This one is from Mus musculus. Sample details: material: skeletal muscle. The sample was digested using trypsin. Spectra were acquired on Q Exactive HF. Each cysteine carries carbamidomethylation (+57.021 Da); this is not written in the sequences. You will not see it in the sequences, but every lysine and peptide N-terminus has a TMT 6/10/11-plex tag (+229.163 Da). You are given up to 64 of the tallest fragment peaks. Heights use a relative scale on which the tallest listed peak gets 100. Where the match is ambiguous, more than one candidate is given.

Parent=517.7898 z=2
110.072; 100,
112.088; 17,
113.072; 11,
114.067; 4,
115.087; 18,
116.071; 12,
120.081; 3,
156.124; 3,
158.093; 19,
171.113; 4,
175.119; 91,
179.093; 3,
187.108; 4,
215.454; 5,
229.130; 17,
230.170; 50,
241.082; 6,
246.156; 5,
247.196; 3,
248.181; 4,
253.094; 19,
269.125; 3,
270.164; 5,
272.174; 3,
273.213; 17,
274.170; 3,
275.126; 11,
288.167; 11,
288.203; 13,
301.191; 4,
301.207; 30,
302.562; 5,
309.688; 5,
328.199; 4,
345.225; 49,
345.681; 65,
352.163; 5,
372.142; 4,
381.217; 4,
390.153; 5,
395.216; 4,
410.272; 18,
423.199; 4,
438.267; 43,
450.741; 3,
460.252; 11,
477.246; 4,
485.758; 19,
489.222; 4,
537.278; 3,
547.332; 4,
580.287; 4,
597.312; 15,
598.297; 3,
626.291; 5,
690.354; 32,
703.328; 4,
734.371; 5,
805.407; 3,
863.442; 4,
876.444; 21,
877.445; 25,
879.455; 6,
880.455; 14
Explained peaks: 175.119 (y1), 246.156 (y2), 345.225 (y3), 460.252 (y4), 597.312 (y5), 734.371 (y6), 301.207 (b1), 438.267 (b2), 690.354 (b4), 345.681 (b4++), 395.216 (b5++), 158.093 (y1-NH3), 229.130 (y2-NH3), 328.199 (y3-NH3), 580.287 (y5-NH3), 273.213 (a1), 410.272 (a2), 547.332 (a3), 171.113 (internal-VA), 253.094 (internal-HD), 275.126 (internal-HH), 352.163 (internal-HDV), 390.153 (internal-HHD), 423.199 (internal-HDVA), 489.222 (internal-HHDV), 110.072 (H immonium), 112.088 (R-NH3 immonium), 230.170 (cleaved tag)
Peptide call: AHHDVAR
Match confidence: 0.99
Other contenders: none
Modifications: only the fixed ones
Formula: C41[13C]4H72N15[15N]O12
Bonds covered: 6 of 6
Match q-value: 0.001
From protein: Hemicentin-2 (Hmcn2, A2AJ76)
Species: Mus musculus
Neutral mass: 1033.565 Da